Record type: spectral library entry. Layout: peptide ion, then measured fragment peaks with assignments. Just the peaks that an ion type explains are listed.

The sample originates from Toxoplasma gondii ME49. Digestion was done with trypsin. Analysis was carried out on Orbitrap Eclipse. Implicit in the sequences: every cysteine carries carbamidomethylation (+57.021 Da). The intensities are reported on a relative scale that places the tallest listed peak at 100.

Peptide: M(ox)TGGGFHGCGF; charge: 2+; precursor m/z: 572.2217
110.071 15 imm H
120.081 28 imm F
166.086 25 y1+
185.092 10 b2-CH4SO+
218.059 10 int GC
221.096 23 a2+
223.108 16 y2+
249.091 29 b2+
383.141 5 y3+
399.178 6 int GGFH
452.170 5 b9-H2O++
489.698 14 y10-H2O++
563.217 9 parent-H2O++
577.221 29 y5+
724.290 7 y6+
781.315 15 y7+
838.331 27 y8+
895.355 100 y9+
978.382 6 y10-H2O+
996.401 31 y10+
Confidence: 99%

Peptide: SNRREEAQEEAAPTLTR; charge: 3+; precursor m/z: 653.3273
158.092 15 y1-NH3+
175.118 58 y1+
200.101 15 int AQ
257.646 16 b4++
294.180 35 y5++
322.167 24 b5++
386.686 39 b6++
413.693 19 b7-NH3++
422.203 20 b7++
486.236 21 b8++
490.300 18 y4+
542.240 18 b9-NH3++
550.753 34 b9++
570.324 16 y5-NH3+
586.299 34 y15+++
587.349 97 y5+
606.764 34 b10-NH3++
615.276 81 b10++
626.307 17 b5-NH3+
643.326 23 b5+
647.320 100 parent-H2O+++
650.796 44 b11++
658.386 56 y6+
686.312 66 b12++
729.421 70 y7+
755.335 30 b6-NH3+
776.367 42 b14-H2O++
785.362 53 b14++
826.374 40 b7-NH3+
841.906 28 b15++
858.459 50 y8+
870.422 19 y15-NH3++
892.426 33 b16++
954.437 24 b8-NH3+
987.501 36 y9+
1083.473 25 b9-NH3+
1186.599 33 y11+
Confidence: 99%